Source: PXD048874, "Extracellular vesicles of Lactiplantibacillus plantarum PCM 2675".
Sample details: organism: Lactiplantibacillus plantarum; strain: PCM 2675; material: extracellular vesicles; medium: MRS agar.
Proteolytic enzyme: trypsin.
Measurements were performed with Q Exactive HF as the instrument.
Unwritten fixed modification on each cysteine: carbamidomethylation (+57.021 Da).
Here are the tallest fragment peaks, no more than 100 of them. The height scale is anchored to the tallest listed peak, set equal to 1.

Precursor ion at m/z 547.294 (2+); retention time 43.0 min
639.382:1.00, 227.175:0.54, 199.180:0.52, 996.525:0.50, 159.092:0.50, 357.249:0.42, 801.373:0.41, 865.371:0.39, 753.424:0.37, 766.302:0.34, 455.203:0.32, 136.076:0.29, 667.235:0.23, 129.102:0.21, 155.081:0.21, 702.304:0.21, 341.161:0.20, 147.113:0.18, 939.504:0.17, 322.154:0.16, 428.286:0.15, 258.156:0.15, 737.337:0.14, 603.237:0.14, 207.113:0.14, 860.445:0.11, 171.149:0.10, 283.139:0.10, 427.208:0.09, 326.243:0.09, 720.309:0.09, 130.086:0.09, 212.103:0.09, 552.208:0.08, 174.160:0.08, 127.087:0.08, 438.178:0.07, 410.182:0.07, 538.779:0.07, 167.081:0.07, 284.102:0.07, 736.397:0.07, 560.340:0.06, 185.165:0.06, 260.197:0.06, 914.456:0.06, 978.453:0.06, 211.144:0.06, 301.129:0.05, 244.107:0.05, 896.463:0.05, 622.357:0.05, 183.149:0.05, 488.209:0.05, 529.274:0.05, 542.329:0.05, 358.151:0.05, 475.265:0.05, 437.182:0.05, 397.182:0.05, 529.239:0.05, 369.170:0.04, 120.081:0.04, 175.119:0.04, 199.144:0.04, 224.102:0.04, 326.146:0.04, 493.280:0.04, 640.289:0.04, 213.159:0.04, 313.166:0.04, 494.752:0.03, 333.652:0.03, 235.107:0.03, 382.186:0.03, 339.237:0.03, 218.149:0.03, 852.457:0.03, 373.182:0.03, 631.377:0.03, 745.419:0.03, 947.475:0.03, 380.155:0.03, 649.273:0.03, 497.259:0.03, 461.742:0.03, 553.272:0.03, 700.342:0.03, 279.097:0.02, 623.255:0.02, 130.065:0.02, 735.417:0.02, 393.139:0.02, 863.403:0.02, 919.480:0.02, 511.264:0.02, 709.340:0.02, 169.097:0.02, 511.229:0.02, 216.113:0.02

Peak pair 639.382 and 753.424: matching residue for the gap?
Delta = 114.042; match: asparagine (N) (residue mass 114.043).

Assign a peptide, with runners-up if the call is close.
1. PGWNPNAPLK [99%]

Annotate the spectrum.
y6+ 639.382
y9+ 996.525
imm. W 159.092
y3+ 357.249
y7+ 753.424
b4+ 455.203
y1-H2O+ 129.102
b2+ 155.081
b3+ 341.161
y1+ 147.113
y8+ 939.504
y4+ 428.286
b7+ 737.337
int. PNA 283.139
a4+ 427.208
b7-NH3+ 720.309
y1-NH3+ 130.086
int. NP 212.103
a2+ 127.087
b4-NH3+ 438.178
prec-NH3++ 538.779
y7-NH3+ 736.397
y2+ 260.197
int. PL 211.144
int. WN 301.129
int. GW 244.107
y6-NH3+ 622.357
int. PL-CO 183.149
y5+ 542.329
int. GWN 358.151
int. NPNA 397.182
int. NPN 326.146
int. PNAPL 493.280
a3+ 313.166
y3-H2O+ 339.237
b9+ 947.475
b6-NH3+ 649.273
y8-NH3++ 461.742
a9+ 919.480
a7+ 709.340
int. AP 169.097
int. GW-CO 216.113

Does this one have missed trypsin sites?
There are none.

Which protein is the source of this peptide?
Chitin binding protein (Lp19_3099, A0A0G9FH93, Lactiplantibacillus plantarum), residues 133 to 142; number of other genes with the same peptide: 1.

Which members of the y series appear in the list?
y1, y2, y3, y4, y5, y6, y7, y8 and y9.

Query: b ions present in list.
b2, b3, b4, b7 and b9.